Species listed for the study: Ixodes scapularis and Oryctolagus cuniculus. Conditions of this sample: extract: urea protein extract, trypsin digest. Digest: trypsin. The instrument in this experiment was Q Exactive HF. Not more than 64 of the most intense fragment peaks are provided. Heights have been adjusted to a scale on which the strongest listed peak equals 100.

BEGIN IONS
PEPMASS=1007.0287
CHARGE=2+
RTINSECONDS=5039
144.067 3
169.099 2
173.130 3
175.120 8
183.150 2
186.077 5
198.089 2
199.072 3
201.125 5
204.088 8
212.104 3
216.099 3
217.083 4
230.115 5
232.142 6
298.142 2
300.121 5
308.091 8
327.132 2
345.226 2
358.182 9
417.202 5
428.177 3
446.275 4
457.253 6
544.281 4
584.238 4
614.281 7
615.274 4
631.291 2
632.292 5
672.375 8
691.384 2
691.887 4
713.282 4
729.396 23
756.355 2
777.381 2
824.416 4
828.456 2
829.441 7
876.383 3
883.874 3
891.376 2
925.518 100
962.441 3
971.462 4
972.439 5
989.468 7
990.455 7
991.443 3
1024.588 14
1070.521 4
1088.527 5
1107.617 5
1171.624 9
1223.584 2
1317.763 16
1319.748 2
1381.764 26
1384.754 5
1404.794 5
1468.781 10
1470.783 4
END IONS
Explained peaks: 175.120 -> y_1, 232.142 -> y_2, 345.226 -> y_3, 446.275 -> y_4, 672.375 -> y_6, 729.396 -> y_7, 828.456 -> y_8, 925.518 -> y_9, 1024.588 -> y_10, 1171.624 -> y_11, 1381.764 -> y_13, 691.384 -> y_13^2, 1468.781 -> y_14, 201.125 -> b_2, 417.202 -> b_4, 632.292 -> b_6, 989.468 -> b_9, 1088.527 -> b_10, 1107.617 -> y_11-64, 1317.763 -> y_13-64, 1404.794 -> y_14-64, 298.142 -> b_3-18, 614.281 -> b_6-18, 824.416 -> b_8-18, 971.462 -> b_9-18, 972.439 -> b_9-17, 1070.521 -> b_10-18, 173.130 -> a_2, 198.089 -> QS-18 internal, 199.072 -> TD-18 internal, 212.104 -> TQ-18 internal, 216.099 -> QS internal, 217.083 -> TD internal, 230.115 -> TQ internal, 358.182 -> PIM(ox) internal, 457.253 -> PIM(ox)V internal
Candidate peptides:
#1 VTDTQSPIM(ox)VPVGPETLGR [99%]
PTMs: oxidation on M9
Chemical formula: C86H145N23O30S
Error: +8.9 ppm
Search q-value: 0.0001
From protein: ATP synthase subunit beta (IscW_ISCW012509, B7QE46)
Protein positions: 160-178
Measured neutral mass: 2012.043 Da